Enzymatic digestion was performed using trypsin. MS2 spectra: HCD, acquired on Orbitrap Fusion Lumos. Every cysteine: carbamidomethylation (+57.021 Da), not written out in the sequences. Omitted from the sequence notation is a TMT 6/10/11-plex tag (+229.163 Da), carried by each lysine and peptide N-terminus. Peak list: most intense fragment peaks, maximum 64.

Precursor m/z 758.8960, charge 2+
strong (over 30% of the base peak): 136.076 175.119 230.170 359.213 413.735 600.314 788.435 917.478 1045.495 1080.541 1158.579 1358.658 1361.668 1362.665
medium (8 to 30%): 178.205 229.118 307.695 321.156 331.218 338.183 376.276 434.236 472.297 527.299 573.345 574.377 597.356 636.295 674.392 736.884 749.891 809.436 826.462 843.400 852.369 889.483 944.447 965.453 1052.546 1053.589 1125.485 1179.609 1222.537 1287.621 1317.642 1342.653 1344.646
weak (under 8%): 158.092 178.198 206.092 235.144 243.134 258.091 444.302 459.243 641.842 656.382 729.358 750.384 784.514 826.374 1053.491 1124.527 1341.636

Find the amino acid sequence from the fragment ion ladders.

In neutral form, the 2+ precursor at m/z 758.8960 has a mass of 1515.777 Da.

The y ladder begins at 19.018 (water plus a proton) and is read from the C-terminus:
y1 175.119: +156.101 = R
y2 338.183: +163.064 = Y
y4 600.314: +262.131 = a gap that fits V + Y (order open)
y5 729.358: +129.044 = E
y6 843.400: +114.042 = N
y7 944.447: +101.047 = T
y8 1045.495: +101.048 = T
y9 1158.579: +113.084 = L/I
Taking the last y ion from MH+ leaves 358.21 = E with the terminal +229.16

With a proton (1.007) as the starting point, the b ladder from the N-terminus reads:
b1 359.213: +358.206 = E with the terminal +229.16
b2 472.297: +113.084 = L/I
b3 573.345: +101.048 = T
b4 674.392: +101.047 = T
b5 788.435: +114.043 = N
b6 917.478: +129.043 = E
b7 1080.541: +163.063 = Y
b8 1179.609: +99.068 = V
Last b ion to MH+ minus water: 319.17 = a gap that fits R + Y (order open)

This spectrum was matched to ELTTNEYVYR, which has a computed mass of 1515.777 Da. The masses do not tell L from I, so that choice is not read from the ladders.

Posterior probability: 0.99
Annotated peaks: Y immonium = 136.076, y1-NH3+ = 158.092, y1+ = 175.119, tag ion = 230.170, y2-NH3+ = 321.156, a1+ = 331.218, y2+ = 338.183, b1+ = 359.213, a2+ = 444.302, b2+ = 472.297, b3+ = 573.345, y4+ = 600.314, b4-H2O+ = 656.382, b4+ = 674.392, y5+ = 729.358, precursor-H2O++ = 749.891, precursor-NH3++ = 750.384, b5+ = 788.435, y6-NH3+ = 826.374, y6+ = 843.400, a6+ = 889.483, b6+ = 917.478, y7+ = 944.447, y8+ = 1045.495, a7+ = 1052.546, b7+ = 1080.541, y9+ = 1158.579, b8+ = 1179.609